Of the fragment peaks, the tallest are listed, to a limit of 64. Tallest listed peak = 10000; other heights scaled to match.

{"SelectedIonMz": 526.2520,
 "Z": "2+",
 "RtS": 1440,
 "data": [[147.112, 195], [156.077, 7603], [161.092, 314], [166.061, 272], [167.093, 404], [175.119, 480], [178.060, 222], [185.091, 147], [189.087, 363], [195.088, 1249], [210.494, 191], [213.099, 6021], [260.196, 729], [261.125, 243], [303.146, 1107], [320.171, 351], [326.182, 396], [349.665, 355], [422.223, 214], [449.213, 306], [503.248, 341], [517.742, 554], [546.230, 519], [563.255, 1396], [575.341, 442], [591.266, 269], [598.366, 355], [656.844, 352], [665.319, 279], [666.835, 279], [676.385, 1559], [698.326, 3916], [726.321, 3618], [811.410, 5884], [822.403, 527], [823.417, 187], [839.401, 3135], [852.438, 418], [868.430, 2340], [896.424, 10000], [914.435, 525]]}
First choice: YRENYLGH
Reliability: 0.99
Modified residues: none | Precursor error: +1.1 ppm | Intensity explained: 83% | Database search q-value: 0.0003 | Precursor neutral mass: 1050.489 Da | Specificity: one end was not made by the enzyme | Residues whose order the peaks leave open: Y1-R2
Peak annotations:
y1: 156.08
y2: 213.10
y3: 326.18
b2: 320.17
b3: 449.21
b4: 563.26
b5: 726.32
b6: 839.40
b7: 896.42
y2-H2O: 195.09
b2-NH3: 303.15
b4-NH3: 546.23
a5: 698.33
a6: 811.41
a7: 868.43
parent-NH3 2+: 517.74

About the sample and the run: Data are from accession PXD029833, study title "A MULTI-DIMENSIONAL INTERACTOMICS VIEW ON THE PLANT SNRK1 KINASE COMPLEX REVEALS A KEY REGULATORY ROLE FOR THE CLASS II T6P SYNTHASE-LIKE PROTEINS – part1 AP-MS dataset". Taxonomy: Arabidopsis thaliana. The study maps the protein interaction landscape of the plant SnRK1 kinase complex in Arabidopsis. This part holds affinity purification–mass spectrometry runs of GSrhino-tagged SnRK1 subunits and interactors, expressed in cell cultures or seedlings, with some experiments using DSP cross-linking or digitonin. The digestion used trypsin.